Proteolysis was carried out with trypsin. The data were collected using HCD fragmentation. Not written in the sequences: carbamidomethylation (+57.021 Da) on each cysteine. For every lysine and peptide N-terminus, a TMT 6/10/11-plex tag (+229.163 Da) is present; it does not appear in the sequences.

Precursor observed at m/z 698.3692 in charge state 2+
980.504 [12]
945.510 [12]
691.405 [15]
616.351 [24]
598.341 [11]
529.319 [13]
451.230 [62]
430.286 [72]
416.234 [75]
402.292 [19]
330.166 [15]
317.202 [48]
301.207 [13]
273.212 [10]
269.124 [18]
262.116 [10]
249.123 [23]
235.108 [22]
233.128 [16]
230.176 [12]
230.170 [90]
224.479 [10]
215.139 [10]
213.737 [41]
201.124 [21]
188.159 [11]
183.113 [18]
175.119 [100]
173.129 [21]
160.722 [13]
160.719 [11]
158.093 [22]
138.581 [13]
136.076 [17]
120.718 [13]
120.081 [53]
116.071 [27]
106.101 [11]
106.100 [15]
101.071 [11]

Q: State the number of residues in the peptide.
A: Its length is 10 residues.

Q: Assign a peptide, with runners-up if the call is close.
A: ADISTIDFER [very strong]

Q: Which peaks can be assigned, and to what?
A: F immonium 120.081; y1-NH3 158.093; y1 175.119; cleaved tag 230.170; a1 273.212; b1 301.207; internal TID 330.166; b2 416.234; y3 451.230; b3 529.319; b4-H2O 598.341; b4 616.351; b7 945.510; y8 980.504

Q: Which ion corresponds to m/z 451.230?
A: You are looking at y3 at m/z 451.230, which corresponds to the last 3 residues (FER), charge 1+.

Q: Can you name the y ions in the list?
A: y1, y3 and y8.

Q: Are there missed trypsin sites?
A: There are none.

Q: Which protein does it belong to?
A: LD24355p (Dmel\CG3163, Q9W1C8), residues 281 to 290.